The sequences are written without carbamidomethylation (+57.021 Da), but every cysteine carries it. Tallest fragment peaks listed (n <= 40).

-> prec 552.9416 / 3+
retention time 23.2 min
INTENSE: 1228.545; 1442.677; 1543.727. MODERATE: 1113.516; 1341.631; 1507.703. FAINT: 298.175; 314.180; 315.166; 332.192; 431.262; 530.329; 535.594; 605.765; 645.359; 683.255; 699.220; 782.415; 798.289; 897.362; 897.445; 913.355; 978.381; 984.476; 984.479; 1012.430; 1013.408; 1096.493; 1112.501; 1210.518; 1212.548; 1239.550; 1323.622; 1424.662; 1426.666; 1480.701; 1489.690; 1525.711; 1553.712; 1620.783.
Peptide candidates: {"ITTIDESDHDVVQGK": 0.99}
PTMs: none
Calculated monoisotopic mass: 1655.8002 Da
Matched intensity: 73%
Bonds covered: 12 of 14
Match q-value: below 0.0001
Source protein: Inositol-1-monophosphatase (suhB, Q9A3D5)
Position in protein: 222-236
Taxon: Caulobacter vibrioides
Matched peaks: 298.175: b3-H2O; 314.180: y6-H2O^2; 315.166: y3-NH3; 332.192: y3; 431.262: y4; 530.329: y5; 605.765: y11-H2O^2; 645.359: y6; 782.415: y7; 897.445: y8; 984.476: y9; 1096.493: y10-NH3; 1113.516: y10; 1228.545: y11; 1323.622: y12-H2O; 1341.631: y12; 1424.662: y13-H2O; 1442.677: y13; 1525.711: y14-H2O; 1543.727: y14

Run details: The sample comes from Caulobacter vibrioides NA1000. Sample conditions: strain: NA1000; material: whole cells. The peptides come from proteins digested with trypsin. Spectra from timsTOF Pro.